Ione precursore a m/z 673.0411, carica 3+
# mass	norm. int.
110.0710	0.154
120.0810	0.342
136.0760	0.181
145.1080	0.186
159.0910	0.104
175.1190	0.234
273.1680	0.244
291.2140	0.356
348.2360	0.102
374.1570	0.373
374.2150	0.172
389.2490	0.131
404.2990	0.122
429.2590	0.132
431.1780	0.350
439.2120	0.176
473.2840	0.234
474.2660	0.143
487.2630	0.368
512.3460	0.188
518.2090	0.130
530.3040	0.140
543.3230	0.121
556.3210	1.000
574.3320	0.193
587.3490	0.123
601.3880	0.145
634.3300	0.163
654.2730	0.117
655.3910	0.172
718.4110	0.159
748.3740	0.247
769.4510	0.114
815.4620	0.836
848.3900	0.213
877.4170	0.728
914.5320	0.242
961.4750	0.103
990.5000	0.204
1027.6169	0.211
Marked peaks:
815.4620 → y7+
877.4170 → b6+
487.2630 → b3+
120.0810 → imm. F
748.3740 → b5+
914.5320 → y8+
175.1190 → y1+
1027.6169 → y9+
990.5000 → b7+
145.1080 → tag ion
634.3300 → b4+
718.4110 → y6+
389.2490 → y3+
Putative peptide: [iTRAQ4plex]-DVQFNEIIVPTLDTIR (secure)
Precursor mass error: +0.1 ppm
Cleavages seen: 10 of 15
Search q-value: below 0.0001
Order not shown by the fragments: D1-Q3, T11-D13, T14-I15

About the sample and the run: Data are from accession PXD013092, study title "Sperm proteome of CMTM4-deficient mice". The sample originates from Mus musculus. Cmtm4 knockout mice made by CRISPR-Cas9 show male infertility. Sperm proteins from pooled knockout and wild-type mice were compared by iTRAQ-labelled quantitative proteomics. The sample: material: sperm; itraq mix: Cmtm4 knockout and wild type. The proteins had been digested by trypsin. Tandem mass spectra were obtained on Q Exactive.